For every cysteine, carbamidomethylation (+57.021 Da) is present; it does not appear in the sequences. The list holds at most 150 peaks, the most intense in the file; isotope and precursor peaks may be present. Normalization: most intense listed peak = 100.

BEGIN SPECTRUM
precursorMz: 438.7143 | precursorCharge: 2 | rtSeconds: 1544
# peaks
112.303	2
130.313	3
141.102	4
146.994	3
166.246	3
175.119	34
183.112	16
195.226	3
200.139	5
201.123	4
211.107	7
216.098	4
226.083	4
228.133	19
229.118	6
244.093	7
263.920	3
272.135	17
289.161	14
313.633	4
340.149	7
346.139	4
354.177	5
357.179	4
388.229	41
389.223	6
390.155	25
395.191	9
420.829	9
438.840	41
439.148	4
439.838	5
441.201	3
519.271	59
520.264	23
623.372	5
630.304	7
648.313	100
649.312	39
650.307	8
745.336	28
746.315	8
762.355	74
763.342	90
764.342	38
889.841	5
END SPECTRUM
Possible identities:
1. IN[Deamidated]EMVNR [90%]
2. INEMVNR at M+1 [5%]
The 1 Da shift has two readings: isotope or deamidation.
Modifications: deamidation on N2
Molecular formula: C35H61N11O13S
Calculated monoisotopic mass: 875.4171 Da
Precursor error: -3.5 ppm
Share of listed intensity explained: 62%
Bond coverage: 6 of 6
Source protein: N-acetyl-D-glucosamine kinase (NAGK, Q9UJ70)
Protein positions: 49-55
Observed mass: 875.414 Da
Peak annotations (top candidate): 648.313 y5, 763.342 y6, 519.271 y4, 388.229 y3, 649.312 y5 isotope, 764.342 y6 isotope, 175.119 y1, 745.336 y6-H2O, 272.135 y2-NH3, 289.161 y2, 746.315 y6-NH3, 340.149 b3-H2O, 630.304 y5-H2O, 211.107 b2-H2O, 229.118 b2, 201.123 a2

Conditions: Source organism: Homo sapiens. Protein cleavage by trypsin. The experiment used HCD for fragmentation.